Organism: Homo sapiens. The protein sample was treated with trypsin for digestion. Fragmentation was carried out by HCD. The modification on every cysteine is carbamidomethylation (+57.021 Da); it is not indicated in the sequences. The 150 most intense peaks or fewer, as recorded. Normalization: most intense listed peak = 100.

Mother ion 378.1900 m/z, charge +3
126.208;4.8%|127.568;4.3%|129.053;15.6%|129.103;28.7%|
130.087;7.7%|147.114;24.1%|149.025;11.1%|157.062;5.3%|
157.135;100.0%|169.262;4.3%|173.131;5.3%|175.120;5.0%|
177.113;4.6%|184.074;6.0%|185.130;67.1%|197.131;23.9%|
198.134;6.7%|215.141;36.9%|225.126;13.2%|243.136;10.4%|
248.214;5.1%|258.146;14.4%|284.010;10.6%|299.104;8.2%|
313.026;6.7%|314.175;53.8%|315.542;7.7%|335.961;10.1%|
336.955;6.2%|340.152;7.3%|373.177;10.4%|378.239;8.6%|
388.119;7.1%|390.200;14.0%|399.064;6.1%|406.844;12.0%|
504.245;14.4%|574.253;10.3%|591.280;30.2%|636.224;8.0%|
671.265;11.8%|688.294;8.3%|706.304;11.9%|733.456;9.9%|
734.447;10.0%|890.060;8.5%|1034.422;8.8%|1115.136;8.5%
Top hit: ALELDSNNEK (99%)
Calculated monoisotopic mass: 1131.5408 Da | Intensity explained: 64% | Backbone bonds with an ion: 7 of 9 | Measured neutral mass: 1131.548 Da
Peak assignments:
y1-H2O 129.103
y1-NH3 130.087
y1 147.114
a2 157.135
b2 185.130
LE-CO internal 215.141
LE-H2O internal 225.126
LE internal 243.136
y2-H2O 258.146
b3 314.175
y3-NH3 373.177
y3 390.200
y4 504.245
y5-NH3 574.253
y5 591.280
y6-H2O 688.294
y6 706.304